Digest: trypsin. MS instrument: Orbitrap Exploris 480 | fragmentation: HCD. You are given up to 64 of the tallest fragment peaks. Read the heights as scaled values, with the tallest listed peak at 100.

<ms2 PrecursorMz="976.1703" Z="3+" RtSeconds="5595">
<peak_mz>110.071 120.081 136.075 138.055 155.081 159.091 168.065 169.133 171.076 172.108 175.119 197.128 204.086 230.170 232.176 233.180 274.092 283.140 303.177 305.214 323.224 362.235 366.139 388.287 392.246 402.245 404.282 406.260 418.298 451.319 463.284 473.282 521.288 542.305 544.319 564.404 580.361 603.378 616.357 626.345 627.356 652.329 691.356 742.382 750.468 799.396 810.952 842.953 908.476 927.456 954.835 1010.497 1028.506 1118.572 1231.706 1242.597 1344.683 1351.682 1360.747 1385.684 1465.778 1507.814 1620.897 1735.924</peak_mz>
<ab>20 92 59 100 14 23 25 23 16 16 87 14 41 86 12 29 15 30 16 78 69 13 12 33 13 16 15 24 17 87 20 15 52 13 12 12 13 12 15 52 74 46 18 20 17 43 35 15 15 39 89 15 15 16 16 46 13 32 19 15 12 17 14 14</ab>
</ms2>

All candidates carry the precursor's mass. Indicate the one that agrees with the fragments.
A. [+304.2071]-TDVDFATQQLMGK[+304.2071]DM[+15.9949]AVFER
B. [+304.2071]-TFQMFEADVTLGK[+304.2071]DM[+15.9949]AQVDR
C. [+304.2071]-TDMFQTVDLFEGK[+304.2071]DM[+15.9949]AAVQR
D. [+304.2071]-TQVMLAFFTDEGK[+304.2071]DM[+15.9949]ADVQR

Answer: C ([+304.2071]-TDMFQTVDLFEGK[+304.2071]DM[+15.9949]AAVQR). How many b and y ions match? 3 for A, 2 for B, 15 for C and 4 for D.

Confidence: confident, 99%
Marked peaks: immonium F 120.081 | y1 175.119 | y2 303.177 | intact tag 305.214 | y3 402.245 | b1 406.260 | y4 473.282 | b2 521.288 | y5 544.319 | y6-CH4SO 627.356 | b3 652.329 | y6 691.356 | y7-CH4SO 742.382 | b4 799.396 | y12-CH4SO^2+ 810.952 | y12^2+ 842.953 | b5 927.456 | precursor-CH4SO^3+ 954.835 | b6-H2O 1010.497 | b6 1028.506 | b14^2+ 1118.572 | y9-CH4SO 1231.706 | b8 1242.597 | y10-CH4SO 1360.747 | y11-CH4SO 1507.814 | y12-CH4SO 1620.897 | y13-CH4SO 1735.924